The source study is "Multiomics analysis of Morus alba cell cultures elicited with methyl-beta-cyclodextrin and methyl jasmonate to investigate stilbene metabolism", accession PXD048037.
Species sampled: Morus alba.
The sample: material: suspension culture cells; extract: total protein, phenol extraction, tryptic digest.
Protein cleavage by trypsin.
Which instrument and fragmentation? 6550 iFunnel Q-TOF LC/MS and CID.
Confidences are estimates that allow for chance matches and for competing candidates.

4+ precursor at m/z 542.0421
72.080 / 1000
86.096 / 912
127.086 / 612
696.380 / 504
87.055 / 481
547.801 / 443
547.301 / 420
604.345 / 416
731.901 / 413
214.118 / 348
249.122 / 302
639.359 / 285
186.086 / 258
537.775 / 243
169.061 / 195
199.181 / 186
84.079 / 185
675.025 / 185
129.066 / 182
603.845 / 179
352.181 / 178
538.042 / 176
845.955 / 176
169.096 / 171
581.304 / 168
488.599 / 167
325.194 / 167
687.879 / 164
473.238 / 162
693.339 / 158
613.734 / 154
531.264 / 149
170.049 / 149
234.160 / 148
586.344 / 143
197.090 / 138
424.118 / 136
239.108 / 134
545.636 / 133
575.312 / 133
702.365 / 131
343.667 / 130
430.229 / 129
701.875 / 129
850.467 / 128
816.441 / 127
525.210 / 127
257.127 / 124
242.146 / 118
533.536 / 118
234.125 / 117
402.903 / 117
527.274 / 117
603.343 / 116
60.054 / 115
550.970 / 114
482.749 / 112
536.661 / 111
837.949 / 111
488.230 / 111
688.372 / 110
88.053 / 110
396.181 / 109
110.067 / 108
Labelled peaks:
72.080: imm(V)
86.096: imm(L/I)
87.055: imm(N)
197.090: b2-NH3
214.118: b2
257.127: int(ANA)
343.667: b6-NH3++
352.181: b6++
402.903: y9+++
527.274: b14+++
537.775: parent-NH3++++
547.301: y8++
547.801: y8++ M+1
586.344: y4
603.845: y9++
639.359: y10++
687.879: y11-NH3++
696.380: y11++
731.901: y12++
845.955: y14++
Candidate: VNNFGK(+43.01)ANALIQHEWRPK (40%); or another sequence or form (60%)
Precursor neutral mass: 2164.139 Da